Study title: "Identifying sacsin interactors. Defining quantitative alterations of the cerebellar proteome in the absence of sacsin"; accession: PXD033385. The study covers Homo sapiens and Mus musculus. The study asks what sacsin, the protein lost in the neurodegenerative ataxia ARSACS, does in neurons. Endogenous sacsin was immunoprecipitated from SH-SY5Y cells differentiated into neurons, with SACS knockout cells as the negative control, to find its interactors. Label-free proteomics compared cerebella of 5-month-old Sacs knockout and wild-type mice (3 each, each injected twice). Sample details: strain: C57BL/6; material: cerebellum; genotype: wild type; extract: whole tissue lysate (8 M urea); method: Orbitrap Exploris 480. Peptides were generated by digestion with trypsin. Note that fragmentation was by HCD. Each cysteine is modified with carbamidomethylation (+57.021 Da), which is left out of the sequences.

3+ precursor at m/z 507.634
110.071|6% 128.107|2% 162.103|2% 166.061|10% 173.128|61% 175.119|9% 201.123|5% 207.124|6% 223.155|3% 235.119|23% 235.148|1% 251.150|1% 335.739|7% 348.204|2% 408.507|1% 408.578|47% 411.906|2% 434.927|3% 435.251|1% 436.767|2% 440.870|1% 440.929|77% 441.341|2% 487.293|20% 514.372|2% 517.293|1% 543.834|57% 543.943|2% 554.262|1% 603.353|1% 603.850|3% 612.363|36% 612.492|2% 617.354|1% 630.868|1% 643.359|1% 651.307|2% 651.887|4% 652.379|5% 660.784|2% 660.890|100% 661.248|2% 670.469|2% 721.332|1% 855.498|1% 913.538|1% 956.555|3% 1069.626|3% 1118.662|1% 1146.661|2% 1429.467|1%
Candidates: {"SIPHITSDRLLIR": 0.99}
Modified residues: none | Elemental formula: C67H117N21O19 | Monoisotopic mass: 1519.8835 Da | Explained intensity: 92% | Bonds covered: 9 of 12 | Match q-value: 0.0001 | Source protein: Dihydropyrimidinase-related protein 1 (Crmp1, P97427) | Location: 8-20 | Organism: Mus musculus | Observed mass: 1519.880 Da | Order not shown by the fragments: S1-I2, S7-D8
Peak assignments: imm(H) 110.071; a2 173.128; y1 175.119; b2 201.123; int. PH-CO 207.124; int. HI-CO 223.155; int. PH 235.119; int. HI 251.150; y5++ 335.739; int. IPH 348.204; y10+++ 408.578; y7++ 436.767; y11+++ 440.929; y8++ 487.293; y4 514.372; y9++ 543.834; y10-H2O++ 603.353; y10-NH3++ 603.850; y10++ 612.363; b11++ 617.354; int. PHITSD 651.307; y11-H2O++ 651.887; y11-NH3++ 652.379; y11++ 660.890; y5 670.469; y7-NH3 855.498; y8-NH3 956.555; y9-NH3 1069.626